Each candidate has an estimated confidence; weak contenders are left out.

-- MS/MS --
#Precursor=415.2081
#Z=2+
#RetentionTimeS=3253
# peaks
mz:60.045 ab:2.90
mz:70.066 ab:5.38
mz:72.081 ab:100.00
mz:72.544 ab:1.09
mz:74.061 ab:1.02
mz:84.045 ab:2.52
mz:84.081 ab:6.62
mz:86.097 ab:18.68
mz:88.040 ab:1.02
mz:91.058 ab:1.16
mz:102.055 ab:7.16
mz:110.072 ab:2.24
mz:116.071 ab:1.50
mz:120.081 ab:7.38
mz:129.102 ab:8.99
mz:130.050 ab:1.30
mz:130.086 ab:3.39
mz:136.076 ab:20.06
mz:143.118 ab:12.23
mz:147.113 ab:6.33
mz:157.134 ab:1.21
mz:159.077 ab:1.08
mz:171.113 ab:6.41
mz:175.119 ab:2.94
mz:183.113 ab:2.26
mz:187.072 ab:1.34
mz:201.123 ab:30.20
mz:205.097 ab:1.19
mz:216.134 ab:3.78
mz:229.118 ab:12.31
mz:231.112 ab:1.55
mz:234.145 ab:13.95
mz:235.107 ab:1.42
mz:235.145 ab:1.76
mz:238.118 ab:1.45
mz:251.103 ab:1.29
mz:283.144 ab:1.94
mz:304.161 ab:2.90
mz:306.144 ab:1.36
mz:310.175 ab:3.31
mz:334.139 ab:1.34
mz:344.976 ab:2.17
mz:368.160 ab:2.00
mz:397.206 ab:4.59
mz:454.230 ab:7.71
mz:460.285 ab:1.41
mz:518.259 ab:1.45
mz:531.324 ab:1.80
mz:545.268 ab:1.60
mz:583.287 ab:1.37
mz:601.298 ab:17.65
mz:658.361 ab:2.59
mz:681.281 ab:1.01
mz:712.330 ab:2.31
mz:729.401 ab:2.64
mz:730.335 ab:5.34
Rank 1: VEFGYSK
Confidence: firm
Mods: none
Calculated mass: 828.4018 Da
Mass error: -0.1 ppm
Cleavages seen: 6 of 6
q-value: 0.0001
Neutral mass: 828.402 Da
Order not fixed by the main ion series: none
Fragment matches: y1 147.113, y2 234.145, y3 397.206, y4 454.230, y5 601.298, y6 730.335, b2 229.118, y1-H2O 129.102, y1-NH3 130.086, y2-H2O 216.134, y5-H2O 583.287, y6-H2O 712.330, a2 201.123, internal-FG 205.097, internal-YS 251.103, internal-EFG 334.139, internal-FGY 368.160, imm. S 60.045, imm. V 72.081, imm. E-H2O 84.045, imm. K-NH3 84.081, imm. E 102.055, imm. F 120.081, imm. Y 136.076

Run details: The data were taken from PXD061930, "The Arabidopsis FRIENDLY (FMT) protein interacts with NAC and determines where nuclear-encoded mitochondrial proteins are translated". The biological source of the sample is Arabidopsis thaliana. Recorded for this sample: material: seedlings; time: 8 days growth, 6 h biotin labelling; medium: liquid medium; extract: streptavidin-purified biotinylated proteins, on-bead trypsin digest. Protein cleavage by trypsin. Acquired on Q Exactive Plus.